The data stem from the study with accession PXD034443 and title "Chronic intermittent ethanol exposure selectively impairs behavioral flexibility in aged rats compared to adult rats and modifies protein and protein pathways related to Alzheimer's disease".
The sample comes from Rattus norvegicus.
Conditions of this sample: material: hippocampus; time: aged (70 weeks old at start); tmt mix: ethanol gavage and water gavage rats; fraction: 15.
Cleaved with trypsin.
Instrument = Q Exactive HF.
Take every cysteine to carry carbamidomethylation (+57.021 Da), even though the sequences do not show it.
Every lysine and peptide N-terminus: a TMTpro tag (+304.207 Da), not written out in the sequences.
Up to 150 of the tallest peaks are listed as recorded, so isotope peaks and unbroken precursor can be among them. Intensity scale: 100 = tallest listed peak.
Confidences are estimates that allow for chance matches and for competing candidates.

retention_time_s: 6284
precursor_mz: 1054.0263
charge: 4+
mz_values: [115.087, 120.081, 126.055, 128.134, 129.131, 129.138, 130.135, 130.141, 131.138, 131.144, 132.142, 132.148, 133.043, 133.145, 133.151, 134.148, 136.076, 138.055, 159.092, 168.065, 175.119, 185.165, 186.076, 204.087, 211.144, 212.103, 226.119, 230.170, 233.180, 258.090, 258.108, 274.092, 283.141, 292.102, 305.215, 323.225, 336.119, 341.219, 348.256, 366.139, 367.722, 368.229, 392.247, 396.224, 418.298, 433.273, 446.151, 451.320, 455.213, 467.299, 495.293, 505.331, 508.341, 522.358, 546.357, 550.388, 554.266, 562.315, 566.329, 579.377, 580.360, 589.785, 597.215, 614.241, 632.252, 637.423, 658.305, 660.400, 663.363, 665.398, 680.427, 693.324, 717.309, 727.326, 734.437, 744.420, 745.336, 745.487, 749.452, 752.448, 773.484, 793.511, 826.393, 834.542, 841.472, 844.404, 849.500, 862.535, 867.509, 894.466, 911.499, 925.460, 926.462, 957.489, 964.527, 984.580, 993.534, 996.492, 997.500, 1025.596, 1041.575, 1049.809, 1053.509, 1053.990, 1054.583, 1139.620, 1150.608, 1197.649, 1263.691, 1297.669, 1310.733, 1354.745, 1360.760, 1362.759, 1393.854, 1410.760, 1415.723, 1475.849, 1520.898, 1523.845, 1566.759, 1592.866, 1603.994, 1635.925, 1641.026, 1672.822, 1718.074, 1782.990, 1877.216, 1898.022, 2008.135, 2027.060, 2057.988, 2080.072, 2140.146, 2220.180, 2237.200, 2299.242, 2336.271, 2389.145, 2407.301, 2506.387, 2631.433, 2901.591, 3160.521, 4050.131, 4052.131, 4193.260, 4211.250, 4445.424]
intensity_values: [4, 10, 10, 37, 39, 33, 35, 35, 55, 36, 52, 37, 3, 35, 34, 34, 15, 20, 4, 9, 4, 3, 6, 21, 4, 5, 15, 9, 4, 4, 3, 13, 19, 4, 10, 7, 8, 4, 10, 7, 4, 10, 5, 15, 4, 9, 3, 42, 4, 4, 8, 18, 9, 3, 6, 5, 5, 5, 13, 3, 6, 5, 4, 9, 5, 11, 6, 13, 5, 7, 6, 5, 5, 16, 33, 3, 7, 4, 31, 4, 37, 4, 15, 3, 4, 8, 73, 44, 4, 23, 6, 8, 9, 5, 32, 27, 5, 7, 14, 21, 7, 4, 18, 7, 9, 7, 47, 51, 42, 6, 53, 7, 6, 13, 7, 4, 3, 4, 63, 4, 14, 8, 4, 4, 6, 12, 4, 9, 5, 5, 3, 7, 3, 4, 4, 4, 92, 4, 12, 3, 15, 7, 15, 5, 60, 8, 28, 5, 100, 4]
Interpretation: QLNLPNPCLGLSCDFLCLLNPSGATCVCPEGK
Confidence: strong
Modified residues: only the fixed ones
Mass error: -0.8 ppm
Share of listed intensity explained: 32%
Cleavages seen: 12 of 31
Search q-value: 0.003
Order not shown by the fragments: P5-N6, P7-L9, G10-N20, P21-C26, P29-E30
Peak labels:
mz,ion
120.081,imm(F)
128.134,reporter
129.131,reporter
129.138,reporter
130.135,reporter
130.141,reporter
131.138,reporter
131.144,reporter
132.142,reporter
132.148,reporter
133.043,imm(C(cam))
133.145,reporter
133.151,reporter
134.148,reporter
305.215,tag ion
367.722,y4^2
433.273,b1
451.320,y1
508.341,y2
546.357,b2
660.400,b3
734.437,y4
745.487,a4
773.484,b4
894.466,y5
984.580,b6
993.534,y6
1354.745,b9
1566.759,y12